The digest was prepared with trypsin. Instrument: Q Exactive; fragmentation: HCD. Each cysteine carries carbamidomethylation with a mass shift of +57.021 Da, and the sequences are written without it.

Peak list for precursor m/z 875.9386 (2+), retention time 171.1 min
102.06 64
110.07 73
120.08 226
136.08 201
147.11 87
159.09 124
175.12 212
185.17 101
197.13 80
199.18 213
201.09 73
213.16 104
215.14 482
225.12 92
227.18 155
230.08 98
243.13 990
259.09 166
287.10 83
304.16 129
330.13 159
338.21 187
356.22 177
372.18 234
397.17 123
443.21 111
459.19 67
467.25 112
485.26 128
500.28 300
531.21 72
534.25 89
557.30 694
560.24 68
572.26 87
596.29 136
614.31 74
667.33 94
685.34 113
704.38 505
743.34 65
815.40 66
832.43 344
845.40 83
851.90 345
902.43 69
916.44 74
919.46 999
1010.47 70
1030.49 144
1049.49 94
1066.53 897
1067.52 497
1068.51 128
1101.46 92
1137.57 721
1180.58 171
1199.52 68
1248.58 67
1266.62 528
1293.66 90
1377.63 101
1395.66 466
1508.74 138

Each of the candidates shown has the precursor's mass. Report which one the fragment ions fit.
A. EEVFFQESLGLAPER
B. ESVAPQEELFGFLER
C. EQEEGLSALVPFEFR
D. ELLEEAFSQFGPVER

D
Per candidate, the matched b and y ions number 3 for A, 2 for B, 1 for C and 17 for D.

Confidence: 99%
Annotation:
mz,ion
175.12,y1
304.16,y2
500.28,y4
557.30,y5
704.38,y6
832.43,y7
919.46,y8
1066.53,y9
1137.57,y10
1266.62,y11
1395.66,y12
1508.74,y13
243.13,b2
356.22,b3
485.26,b4
614.31,b5
685.34,b6
815.40,y7-NH3
902.43,y8-NH3
225.12,b2-H2O
338.21,b3-H2O
467.25,b4-H2O
596.29,b5-H2O
667.33,b6-H2O
102.06,a1
215.14,a2
197.13,int. PV
199.18,int. LL-CO
201.09,int. EA
227.18,int. LL
259.09,int. EE
330.13,int. EEA
372.18,int. LEE
443.21,int. LEEA
120.08,immonium F